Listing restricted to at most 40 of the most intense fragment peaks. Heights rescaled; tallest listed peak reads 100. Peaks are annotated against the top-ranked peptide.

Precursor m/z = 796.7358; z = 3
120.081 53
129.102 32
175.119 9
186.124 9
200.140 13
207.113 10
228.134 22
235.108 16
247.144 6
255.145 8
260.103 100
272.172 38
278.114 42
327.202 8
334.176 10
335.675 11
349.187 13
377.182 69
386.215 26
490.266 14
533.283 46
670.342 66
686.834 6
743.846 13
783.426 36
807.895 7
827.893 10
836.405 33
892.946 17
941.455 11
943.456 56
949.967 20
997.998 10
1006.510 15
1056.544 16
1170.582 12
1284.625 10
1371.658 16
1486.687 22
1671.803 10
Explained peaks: {"y1": 175.119, "y2": 272.172, "y3": 386.215, "y4": 533.283, "y5": 670.342, "y5^2+": 335.675, "y6": 783.426, "y7": 943.456, "y8": 1056.544, "y9": 1170.582, "y10": 1284.625, "y11": 1371.658, "y12": 1486.687, "y12^2+": 743.846, "y13^2+": 807.895, "y14": 1671.803, "y14^2+": 836.405, "y15^2+": 892.946, "y16^2+": 949.967, "y17^2+": 1006.510, "b2": 278.114, "b3": 377.182, "b4": 490.266, "y2-17": 255.145, "y14-17^2+": 827.893, "y16-17^2+": 941.455, "y17-17^2+": 997.998, "b2-18": 260.103, "a3": 349.187, "internal GK": 186.124, "internal LN-28": 200.140, "internal LN": 228.134, "internal FV": 247.144, "internal VLN": 327.202, "imm F": 120.081}
Hits:
* (carb)-SFVLNLGKDSNNLC(cam)LHFNPR [99%]
Modified residues: carbamylation on the N-terminus and carbamidomethylation on C14
Theoretical neutral mass: 2387.1804 Da
Bonds covered: 18 of 19
Protein match: Galectin-1 (LGALS1, P09382)
Neutral mass: 2387.186 Da

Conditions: Taxonomy: Homo sapiens. Experimental condition: clinical group: histologically normal; time: adult; material: natural killer cells; extract: basic reversed-phase peptide fractionation; method: basic reversed-phase fractionation, LTQ Orbitrap Elite; fraction: 12. For digestion, trypsin was used. Dissociation method: HCD.